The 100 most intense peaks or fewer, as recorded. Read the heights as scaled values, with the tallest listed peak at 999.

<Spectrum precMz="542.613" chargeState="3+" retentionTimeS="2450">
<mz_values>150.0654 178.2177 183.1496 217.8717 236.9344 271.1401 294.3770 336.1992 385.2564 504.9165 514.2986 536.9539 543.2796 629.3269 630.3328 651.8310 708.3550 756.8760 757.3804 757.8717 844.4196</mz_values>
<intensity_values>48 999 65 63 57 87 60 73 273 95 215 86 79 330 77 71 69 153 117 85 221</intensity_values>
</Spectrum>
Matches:
1) LPNSK(+114.04)QSQDEPLR (confidence 99%)
Theoretical neutral mass: 1624.8169 Da
Protein match: TAR DNA-binding protein 43 (TARDBP, Q13148)
Position in protein: 177-189
Precursor neutral mass: 1624.817 Da
Ion assignments:
385.2564 y3
514.2986 y4
629.3269 y5
844.4196 y7
708.3550 y11++
756.8760 y12++
504.9165 y12+++
183.1496 a2
630.3328 y5 isotope
757.3804 y12++ isotope

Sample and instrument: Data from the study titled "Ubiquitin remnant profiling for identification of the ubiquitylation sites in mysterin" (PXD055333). The biological source of the sample is Homo sapiens. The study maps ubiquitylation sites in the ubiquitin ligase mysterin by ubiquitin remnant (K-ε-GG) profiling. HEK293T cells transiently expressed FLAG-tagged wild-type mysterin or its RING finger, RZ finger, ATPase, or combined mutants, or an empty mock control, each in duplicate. Recorded for this sample: strain: HEK293T; material: cells; genotype: mysterin RING finger and ATPase mutant (H4014N/K2426A/K2775A) overexpression; extract: K-ε-GG ubiquitin remnant peptide enrichment. Cleaved with trypsin. Instrument: Orbitrap Fusion Lumos; fragmentation: HCD.